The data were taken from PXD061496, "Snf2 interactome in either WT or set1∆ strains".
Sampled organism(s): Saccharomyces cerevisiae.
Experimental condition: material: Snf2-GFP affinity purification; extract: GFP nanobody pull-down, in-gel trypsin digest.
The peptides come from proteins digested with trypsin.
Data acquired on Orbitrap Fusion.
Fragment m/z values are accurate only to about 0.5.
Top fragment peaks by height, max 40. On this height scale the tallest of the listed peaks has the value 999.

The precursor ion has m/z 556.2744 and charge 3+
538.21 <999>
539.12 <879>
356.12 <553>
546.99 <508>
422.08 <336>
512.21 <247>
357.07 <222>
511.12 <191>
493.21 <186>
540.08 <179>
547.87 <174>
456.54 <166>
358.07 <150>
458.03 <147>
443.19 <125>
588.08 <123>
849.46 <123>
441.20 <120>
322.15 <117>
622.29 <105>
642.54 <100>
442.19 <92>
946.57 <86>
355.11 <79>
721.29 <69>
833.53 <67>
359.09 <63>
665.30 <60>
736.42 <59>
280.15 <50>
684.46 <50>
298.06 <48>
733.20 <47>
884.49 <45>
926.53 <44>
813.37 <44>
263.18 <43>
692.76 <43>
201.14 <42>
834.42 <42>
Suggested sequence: AQLEDYLLVEGC[+57.0215]TR
Estimated confidence: 90%
Other possibilities: none in contention
Modifications: carbamidomethylation on C12
Calculated mass: 1665.8032 Da
Error: -1.1 ppm
Organism: Saccharomyces cerevisiae
Observed mass: 1665.801 Da
Fragment matches:
ion	m/z
y4	493.21
y9-H2O++	546.99
b10++	588.08
y5	622.29
y6	721.29
b7	833.53
b8	946.57